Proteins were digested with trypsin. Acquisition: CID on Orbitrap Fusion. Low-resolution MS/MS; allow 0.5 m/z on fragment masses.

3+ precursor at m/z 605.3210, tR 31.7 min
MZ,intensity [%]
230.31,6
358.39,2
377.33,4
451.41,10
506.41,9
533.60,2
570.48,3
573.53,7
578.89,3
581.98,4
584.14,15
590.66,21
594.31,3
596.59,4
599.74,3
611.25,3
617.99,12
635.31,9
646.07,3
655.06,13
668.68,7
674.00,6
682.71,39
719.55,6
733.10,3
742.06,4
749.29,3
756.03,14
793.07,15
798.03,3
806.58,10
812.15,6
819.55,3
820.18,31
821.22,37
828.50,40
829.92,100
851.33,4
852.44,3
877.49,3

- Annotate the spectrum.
  b1 (377.33), y3 (451.41), b2 (506.41), y6²⁺ (533.60), y7²⁺ (590.66), b6²⁺ (617.99), b3 (635.31), y8²⁺ (655.06), b7²⁺ (682.71), y9²⁺ (719.55), b8²⁺ (756.03), b9²⁺ (820.18), b5 (877.49)

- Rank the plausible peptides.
  (+229.16)-FEENQK(+229.16)EFER
Estimated probability: 99%

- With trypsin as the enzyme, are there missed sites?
  No cut occurred after K6, so the count is 1.

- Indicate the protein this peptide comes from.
  Crooked neck-like protein 1 (CRNKL1, Q9BZJ0), residues 422 to 431.

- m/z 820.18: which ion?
  The signal at m/z 820.18 is annotated b9²⁺: the first 9 residues (FEENQKEFE), charge 2+.

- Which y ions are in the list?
  y3, y6, y7, y8 and y9.